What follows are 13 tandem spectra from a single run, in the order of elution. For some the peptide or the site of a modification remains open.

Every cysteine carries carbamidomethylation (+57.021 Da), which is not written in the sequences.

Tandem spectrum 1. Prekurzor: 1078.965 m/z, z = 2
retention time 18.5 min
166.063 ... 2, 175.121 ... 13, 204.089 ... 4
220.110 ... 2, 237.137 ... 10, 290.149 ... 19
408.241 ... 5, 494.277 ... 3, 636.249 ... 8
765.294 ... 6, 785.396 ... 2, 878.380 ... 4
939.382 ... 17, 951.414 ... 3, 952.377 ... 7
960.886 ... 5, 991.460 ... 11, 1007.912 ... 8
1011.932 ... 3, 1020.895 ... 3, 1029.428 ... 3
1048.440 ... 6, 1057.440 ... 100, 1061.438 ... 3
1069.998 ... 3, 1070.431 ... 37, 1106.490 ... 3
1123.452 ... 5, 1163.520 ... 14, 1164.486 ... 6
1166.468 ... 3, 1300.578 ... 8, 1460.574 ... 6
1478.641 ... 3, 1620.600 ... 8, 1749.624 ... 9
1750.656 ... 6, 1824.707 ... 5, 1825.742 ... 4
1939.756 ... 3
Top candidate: VHK[+43.0058]ECCHGDLLECADDR
ID confidence: 90%
Order not shown by the fragments: E4-C6, C13-D15
Assignments:
  175.12 y1
  237.14 b2
  290.15 y2
  408.24 b3
  636.25 y5
  765.29 y6
  878.38 y7
  952.38 y15-NH3²⁺
  960.89 y15²⁺
  991.46 y8
  1029.43 y16²⁺
  1106.49 y9
  1163.52 y10
  1166.47 b9
  1300.58 y11

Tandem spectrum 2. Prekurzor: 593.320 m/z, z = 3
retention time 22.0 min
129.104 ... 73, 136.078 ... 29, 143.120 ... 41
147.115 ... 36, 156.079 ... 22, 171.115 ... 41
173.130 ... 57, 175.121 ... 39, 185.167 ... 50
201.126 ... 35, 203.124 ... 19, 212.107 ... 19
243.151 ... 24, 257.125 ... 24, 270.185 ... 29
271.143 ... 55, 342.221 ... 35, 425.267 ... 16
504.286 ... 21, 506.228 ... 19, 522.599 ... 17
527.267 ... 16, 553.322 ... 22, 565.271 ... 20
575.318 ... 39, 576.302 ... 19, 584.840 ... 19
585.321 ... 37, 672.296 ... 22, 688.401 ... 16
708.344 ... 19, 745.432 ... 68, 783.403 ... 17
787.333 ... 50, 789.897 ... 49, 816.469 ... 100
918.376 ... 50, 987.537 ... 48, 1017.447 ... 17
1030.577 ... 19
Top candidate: LVPNNTTDQELQHIR
ID confidence: 60%
Assignments:
  175.12 y1
  185.17 a2
  425.27 y3
  553.32 y4
  783.40 y13²⁺

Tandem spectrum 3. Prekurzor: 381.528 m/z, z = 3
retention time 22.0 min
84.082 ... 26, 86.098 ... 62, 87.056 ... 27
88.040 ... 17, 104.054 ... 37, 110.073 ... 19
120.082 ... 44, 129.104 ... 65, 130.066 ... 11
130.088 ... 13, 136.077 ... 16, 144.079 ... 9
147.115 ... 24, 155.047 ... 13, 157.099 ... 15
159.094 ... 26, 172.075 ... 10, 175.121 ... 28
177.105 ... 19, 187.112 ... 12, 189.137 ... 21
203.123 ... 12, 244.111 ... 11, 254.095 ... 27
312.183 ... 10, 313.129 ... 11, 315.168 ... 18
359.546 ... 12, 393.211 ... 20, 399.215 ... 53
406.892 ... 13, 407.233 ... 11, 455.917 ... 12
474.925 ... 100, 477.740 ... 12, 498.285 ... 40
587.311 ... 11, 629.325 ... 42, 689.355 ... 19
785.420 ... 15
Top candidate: NGWGVMVSHR
ID confidence: 99%
Order not shown by the fragments: N1-G2, G4-V5
Assignments:
  87.06 a1
  104.05 M immonium
  110.07 H immonium
  144.08 a2
  155.05 b2-NH3
  159.09 W immonium
  172.08 b2
  175.12 y1
  312.18 y2
  315.17 y5²⁺
  393.21 y7²⁺
  399.22 y3
  477.74 y8-NH3²⁺
  498.29 y4
  629.33 y5
  785.42 y7

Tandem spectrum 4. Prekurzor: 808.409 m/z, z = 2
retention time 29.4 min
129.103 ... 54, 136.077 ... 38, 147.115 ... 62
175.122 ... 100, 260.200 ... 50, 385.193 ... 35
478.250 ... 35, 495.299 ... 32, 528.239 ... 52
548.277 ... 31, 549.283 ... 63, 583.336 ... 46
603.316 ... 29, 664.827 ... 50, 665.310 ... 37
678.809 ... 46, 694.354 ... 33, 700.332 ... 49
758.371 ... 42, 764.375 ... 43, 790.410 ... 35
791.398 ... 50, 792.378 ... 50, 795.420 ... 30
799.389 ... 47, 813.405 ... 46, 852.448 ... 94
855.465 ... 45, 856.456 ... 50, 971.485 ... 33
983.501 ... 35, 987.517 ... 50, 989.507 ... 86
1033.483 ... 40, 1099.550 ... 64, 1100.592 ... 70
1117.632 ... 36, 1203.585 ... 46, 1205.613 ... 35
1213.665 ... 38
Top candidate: TPDVDVHGPDWHLK
ID confidence: 99%
Order not shown by the fragments: T1-V4, P9-D10, W11-H12
Assignments:
  129.10 y1-H2O
  147.12 y1
  260.20 y2
  528.24 b5
  583.34 y4
  678.81 b12²⁺
  764.38 b7
  795.42 y6
  799.39 precursor-H2O²⁺
  852.45 y7
  971.49 y8-H2O
  989.51 y8
  1033.48 b10
  1203.59 y10

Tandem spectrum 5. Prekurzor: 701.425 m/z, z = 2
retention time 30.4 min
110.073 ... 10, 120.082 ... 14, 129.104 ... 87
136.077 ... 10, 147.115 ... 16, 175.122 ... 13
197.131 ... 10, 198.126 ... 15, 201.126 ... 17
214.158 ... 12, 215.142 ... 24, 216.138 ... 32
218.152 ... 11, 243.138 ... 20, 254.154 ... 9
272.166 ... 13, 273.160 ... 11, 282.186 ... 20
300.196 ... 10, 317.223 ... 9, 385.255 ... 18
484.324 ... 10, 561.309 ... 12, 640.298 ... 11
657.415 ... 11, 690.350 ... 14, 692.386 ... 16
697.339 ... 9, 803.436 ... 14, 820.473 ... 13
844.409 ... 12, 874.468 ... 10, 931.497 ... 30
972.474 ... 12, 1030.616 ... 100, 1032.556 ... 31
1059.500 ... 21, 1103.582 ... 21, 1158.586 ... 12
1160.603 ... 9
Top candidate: VGSKPLYVALAQR
ID confidence: 65%
Assignments:
  129.10 a2
  136.08 Y immonium
  175.12 y1
  216.14 a3
  657.42 y6
  803.44 y7-NH3
  820.47 y7
  1030.62 y9

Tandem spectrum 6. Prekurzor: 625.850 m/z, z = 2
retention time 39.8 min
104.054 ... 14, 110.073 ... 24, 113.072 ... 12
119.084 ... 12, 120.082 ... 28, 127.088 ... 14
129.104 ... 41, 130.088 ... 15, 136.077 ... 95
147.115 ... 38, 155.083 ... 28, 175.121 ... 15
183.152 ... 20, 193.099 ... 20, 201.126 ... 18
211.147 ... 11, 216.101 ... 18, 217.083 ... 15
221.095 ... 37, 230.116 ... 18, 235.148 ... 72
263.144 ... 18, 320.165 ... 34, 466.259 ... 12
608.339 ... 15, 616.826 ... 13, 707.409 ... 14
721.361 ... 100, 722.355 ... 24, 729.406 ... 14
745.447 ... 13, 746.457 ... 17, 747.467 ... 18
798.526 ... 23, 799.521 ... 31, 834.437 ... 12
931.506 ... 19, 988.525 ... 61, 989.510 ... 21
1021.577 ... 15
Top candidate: TQNTVVSINFK
ID confidence: 70%
Assignments:
  120.08 F immonium
  129.10 y1-H2O
  130.09 y1-NH3
  147.12 y1
  230.12 b2
  608.34 y5
  616.83 precursor-H2O²⁺
  707.41 y6
  1021.58 y9

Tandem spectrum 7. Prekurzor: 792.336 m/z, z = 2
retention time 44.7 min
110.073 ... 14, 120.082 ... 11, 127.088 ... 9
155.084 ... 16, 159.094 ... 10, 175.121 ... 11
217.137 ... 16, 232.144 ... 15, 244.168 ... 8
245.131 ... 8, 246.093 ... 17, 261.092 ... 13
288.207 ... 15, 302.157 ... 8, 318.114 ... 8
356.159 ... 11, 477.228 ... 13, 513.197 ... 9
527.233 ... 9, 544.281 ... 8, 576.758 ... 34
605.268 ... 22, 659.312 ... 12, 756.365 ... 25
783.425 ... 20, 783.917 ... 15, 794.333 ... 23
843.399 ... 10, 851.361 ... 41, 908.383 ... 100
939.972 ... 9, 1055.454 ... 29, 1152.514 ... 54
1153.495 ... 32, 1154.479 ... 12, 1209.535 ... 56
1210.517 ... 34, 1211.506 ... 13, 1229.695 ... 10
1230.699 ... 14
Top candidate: GGMEGPFGGGMENMGR
ID confidence: 99%
Order not shown by the fragments: G1-M3, G10-E12, N13-M14
Assignments:
  120.08 F immonium
  127.09 int. GP-CO
  155.08 int. GP
  175.12 y1
  217.14 int. PF-CO
  232.14 y2
  245.13 int. PF
  246.09 b3
  261.09 int. ME
  318.11 int. GME
  477.23 y4
  576.76 y11²⁺
  605.27 y12²⁺
  794.33 y7
  851.36 y8
  908.38 y9
  1055.45 y10
  1152.51 y11
  1209.54 y12

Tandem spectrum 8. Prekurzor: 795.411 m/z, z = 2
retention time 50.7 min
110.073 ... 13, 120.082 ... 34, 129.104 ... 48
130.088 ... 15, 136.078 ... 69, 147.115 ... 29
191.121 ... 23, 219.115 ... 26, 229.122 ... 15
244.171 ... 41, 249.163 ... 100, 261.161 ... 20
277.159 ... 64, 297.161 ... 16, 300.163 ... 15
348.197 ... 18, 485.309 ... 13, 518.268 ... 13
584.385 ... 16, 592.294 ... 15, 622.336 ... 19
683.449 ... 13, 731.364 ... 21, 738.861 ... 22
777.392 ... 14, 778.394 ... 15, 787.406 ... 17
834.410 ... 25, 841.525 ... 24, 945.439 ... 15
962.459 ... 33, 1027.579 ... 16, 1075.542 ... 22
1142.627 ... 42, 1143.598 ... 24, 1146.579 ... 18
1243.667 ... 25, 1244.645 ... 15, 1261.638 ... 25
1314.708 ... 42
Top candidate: IPAQFQQAWMQNK
ID confidence: 25%
Assignments:
  120.08 F immonium
  129.10 y1-H2O
  130.09 y1-NH3
  147.12 y1
  261.16 y2
  738.86 y12²⁺

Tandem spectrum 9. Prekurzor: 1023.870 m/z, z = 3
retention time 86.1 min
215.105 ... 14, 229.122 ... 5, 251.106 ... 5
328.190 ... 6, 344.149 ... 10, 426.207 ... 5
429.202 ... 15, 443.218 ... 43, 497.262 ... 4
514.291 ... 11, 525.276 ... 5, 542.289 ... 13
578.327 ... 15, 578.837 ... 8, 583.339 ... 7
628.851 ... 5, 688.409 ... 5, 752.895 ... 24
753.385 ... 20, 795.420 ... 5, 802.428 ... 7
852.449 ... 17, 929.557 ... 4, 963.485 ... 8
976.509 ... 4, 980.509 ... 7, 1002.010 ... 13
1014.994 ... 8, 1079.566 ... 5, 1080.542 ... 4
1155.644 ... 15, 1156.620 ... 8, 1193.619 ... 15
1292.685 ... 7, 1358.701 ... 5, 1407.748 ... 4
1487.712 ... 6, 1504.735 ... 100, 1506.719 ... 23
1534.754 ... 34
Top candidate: GPEVDIKGPKVDIDVPDVDVQGPDWHLK at M+2
ID confidence: 55%
Alternative assignments: GPEVDIKGPKVDIDVPDVDVQ[+0.9840]GPDWHLK at M+1, 5%
A deamidated peptide is hard to tell from a heavier isotope of the unmodified one.
Assignments under the best match:
  583.34 y4
  753.39 y13²⁺
  795.42 y6
  852.45 y7
  963.49 y8-NH3
  980.51 y8
  1014.99 y18-H2O²⁺
  1079.57 y9
  1487.71 y13-H2O

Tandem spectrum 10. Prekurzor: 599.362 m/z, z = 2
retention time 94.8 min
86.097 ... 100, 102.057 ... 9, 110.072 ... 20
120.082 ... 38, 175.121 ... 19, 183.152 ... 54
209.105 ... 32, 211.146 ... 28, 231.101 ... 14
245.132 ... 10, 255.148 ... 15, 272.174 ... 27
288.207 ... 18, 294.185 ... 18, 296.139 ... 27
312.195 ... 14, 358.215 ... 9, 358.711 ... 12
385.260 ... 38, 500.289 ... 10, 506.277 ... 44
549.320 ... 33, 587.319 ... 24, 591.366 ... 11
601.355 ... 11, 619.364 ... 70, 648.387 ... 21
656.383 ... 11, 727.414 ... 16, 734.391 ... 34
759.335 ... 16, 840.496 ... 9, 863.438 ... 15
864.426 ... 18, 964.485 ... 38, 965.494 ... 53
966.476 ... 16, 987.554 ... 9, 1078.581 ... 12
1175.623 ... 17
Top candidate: LPFIAGPVDIR
ID confidence: 99%
Order not shown by the fragments: L1-P2, G6-D9
Assignments:
  86.10 L/I immonium
  120.08 F immonium
  175.12 y1
  183.15 a2
  211.15 b2
  288.21 y2
  358.22 b3
  656.38 y6
  727.41 y7
  840.50 y8
  987.55 y9

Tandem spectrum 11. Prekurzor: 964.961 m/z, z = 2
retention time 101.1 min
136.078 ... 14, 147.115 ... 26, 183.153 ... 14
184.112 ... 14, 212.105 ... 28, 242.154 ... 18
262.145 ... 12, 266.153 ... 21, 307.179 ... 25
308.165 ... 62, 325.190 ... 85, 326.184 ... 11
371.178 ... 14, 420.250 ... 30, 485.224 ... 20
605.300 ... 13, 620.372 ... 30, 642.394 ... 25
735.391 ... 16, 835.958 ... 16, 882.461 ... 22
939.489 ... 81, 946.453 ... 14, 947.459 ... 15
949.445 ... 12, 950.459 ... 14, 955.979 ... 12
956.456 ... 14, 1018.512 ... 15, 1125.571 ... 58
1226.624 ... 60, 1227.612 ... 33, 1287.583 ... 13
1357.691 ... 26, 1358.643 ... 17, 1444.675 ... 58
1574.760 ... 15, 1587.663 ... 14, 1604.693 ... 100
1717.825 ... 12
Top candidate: NPICSMTWGFDSISSVK
ID confidence: 99%
Order not shown by the fragments: N1-P2, S5-M6, S12-I13, S14-V16
Assignments:
  147.12 y1
  184.11 a2
  212.11 b2
  307.18 b3-H2O
  308.17 b3-NH3
  325.19 b3
  371.18 int. PIC
  420.25 y4
  485.22 b4
  605.30 y11-NH3²⁺
  620.37 y6
  735.39 y7
  882.46 y8
  939.49 y9
  956.46 precursor-NH3²⁺
  1125.57 y10
  1226.62 y11
  1444.68 y13
  1717.83 y15

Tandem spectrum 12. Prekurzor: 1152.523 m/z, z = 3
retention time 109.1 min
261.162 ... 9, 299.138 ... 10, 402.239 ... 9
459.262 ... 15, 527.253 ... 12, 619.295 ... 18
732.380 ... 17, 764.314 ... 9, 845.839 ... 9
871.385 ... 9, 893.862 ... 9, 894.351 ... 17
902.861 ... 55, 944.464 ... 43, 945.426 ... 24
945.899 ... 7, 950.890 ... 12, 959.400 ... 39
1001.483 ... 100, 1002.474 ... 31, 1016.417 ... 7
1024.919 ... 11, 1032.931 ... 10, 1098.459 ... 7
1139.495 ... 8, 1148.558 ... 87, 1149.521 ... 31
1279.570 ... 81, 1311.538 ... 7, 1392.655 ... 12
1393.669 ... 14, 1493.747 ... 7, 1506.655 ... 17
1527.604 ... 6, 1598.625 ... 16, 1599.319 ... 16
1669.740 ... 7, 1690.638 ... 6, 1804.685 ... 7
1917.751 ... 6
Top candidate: LFPN[-17.0265]SLDQTDMHGDSEYNIM[+15.9949]FGPDICGPGTK
ID confidence: 15%
Alternative assignments: LFPN[-17.0265]SLDQTDM[+15.9949]HGDSEYNIMFGPDICGPGTK, 10%; LFPNSLDQ[-17.0265]TDM[+15.9949]HGDSEYNIMFGPDICGPGTK, 5%
Positional isomers that this scan does not fully resolve.
Assignments under the best match:
  261.16 b2
  402.24 y4
  459.26 y5
  619.30 y6
  732.38 y7
  944.46 y9
  1001.48 y10
  1148.56 y11

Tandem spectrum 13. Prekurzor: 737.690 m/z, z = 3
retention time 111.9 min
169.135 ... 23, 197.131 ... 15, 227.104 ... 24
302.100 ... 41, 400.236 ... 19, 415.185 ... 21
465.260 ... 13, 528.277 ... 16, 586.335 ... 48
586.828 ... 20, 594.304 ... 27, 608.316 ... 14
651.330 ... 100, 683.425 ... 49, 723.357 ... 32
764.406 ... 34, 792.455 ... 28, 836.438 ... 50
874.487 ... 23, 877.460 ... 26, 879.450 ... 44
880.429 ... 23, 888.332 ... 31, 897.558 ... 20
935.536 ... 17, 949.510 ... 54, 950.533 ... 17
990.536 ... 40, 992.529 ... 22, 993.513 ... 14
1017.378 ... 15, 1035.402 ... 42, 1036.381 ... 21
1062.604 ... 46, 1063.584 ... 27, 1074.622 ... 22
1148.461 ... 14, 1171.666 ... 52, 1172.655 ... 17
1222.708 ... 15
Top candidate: TPDGTEN[+0.9840]GDFLALDLGGTNFR
ID confidence: 75%
Assignments:
  302.10 int. EN[+0.9840]G
  594.30 y5
  651.33 y6
  764.41 y7
  879.45 y8
  888.33 b9
  992.53 y9
  1017.38 b10-H2O
  1035.40 b10

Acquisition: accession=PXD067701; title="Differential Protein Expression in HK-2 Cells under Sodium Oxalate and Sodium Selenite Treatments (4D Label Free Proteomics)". The origin of the sample is Homo sapiens. Digestion enzyme: trypsin. The instrument in this experiment was Q Exactive; ions were fragmented by HCD.